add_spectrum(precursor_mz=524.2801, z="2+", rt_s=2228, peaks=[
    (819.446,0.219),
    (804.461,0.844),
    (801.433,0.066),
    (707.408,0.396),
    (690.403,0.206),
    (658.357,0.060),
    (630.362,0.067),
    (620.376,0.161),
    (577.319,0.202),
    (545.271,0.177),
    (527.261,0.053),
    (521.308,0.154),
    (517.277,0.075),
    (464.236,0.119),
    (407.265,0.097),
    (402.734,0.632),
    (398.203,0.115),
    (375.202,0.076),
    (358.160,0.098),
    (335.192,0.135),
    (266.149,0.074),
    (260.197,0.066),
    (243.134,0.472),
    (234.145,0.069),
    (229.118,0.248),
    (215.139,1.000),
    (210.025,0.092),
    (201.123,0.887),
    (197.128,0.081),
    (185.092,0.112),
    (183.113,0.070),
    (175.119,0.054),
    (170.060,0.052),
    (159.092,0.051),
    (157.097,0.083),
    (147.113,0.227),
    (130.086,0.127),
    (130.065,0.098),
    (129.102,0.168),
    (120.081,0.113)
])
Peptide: DLEILETSK
P(correct): 0.90
Error: -3.7 ppm; Explained intensity: 34%; Bond coverage: 7 of 8; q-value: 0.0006; Protein match: NACHT, LRR and PYD domains-containing protein 13 (NLRP13, Q86W25); Residues: 699-707; Order taken from the database: D1-L2
Fragment assignments:
y1: 147.113
y2: 234.145
y3: 335.192
y4: 464.236
y5: 577.319
y6: 690.403
y7: 819.446
b2: 229.118
b3: 358.160
y1-H2O: 129.102
y1-NH3: 130.086
y7-H2O: 801.433
a2: 201.123
Another precursor seems to contribute: IEPSVNFLK, 2+, precursor 523.80. Ions: b2 243.134, y2 260.197, y3 407.265, y4 521.308, y5 620.376, y6 707.408, y7 804.461

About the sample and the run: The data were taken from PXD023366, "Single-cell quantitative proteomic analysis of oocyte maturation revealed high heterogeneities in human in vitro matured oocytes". Taxonomy: Homo sapiens. Experimental condition: material: oocyte (single cell); time: metaphase II; treatment: in vitro maturation. Digest: trypsin. Setup: Q Exactive HF, HCD.